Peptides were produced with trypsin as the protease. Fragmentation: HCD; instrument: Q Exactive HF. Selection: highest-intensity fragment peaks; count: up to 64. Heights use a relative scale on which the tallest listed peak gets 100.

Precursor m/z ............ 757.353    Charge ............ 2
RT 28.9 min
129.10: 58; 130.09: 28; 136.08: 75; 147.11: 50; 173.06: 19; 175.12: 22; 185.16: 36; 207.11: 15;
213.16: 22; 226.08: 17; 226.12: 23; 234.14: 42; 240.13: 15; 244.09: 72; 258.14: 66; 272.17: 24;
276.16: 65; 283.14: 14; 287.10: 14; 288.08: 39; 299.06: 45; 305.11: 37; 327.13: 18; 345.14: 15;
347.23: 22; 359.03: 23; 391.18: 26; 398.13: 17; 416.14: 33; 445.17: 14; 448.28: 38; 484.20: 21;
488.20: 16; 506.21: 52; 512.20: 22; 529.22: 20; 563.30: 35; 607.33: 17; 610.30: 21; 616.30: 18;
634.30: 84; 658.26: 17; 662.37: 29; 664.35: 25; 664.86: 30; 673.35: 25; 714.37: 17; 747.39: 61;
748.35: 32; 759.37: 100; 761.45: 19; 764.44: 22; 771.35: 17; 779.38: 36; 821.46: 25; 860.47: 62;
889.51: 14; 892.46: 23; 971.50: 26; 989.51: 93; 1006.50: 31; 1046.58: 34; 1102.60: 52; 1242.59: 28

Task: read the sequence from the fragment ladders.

From precursor m/z 757.353 and charge 2+, the neutral mass comes to 1512.691 Da.

y ladder, read from the C-terminal end, beginning with water plus a proton (19.018):
y1 147.11: +128.09 = K
y2 234.14: +87.03 = S
y3 347.23: +113.09 = L/I
y4 448.28: +101.05 = T
y5 563.30: +115.02 = D
y6 664.35: +101.05 = T
y7 779.38: +115.03 = D
y8 892.46: +113.08 = L/I
y9 1006.50: +114.04 = N
Mass difference, last y ion to MH+: 507.20 = an open gap

b ladder as read from the N-terminus, with a proton (1.007) as the base:
b2 244.09: +243.08 = a gap (could be D + Q, or E + N, or G + W, in either order)
b3 345.14: +101.05 = T

Between the cleavages of b 345.14 and y 1006.50, by the precursor mass: 163.07 = Y

So far the sequence reads [243.08 Da]TYNLDTDTLSK, with masses in place of the unread parts. Mass does not tell L from I, so L stands for either.

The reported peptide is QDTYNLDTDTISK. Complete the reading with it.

QD weighs 243.086, for the gap of 243.08.
Whole peptide: calculated 1512.694 Da, measured 1512.691.

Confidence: 90%
Interpreted peaks:
y1-H2O 129.10
y1-NH3 130.09
imm. Y 136.08
y1 147.11
b2-H2O 226.08
y2 234.14
b2 244.09
b3-H2O 327.13
b3 345.14
y3 347.23
y4 448.28
y5 563.30
y6 664.35
prec-H2O 2+ 748.35
y7 779.38
y8 892.46
y9 1006.50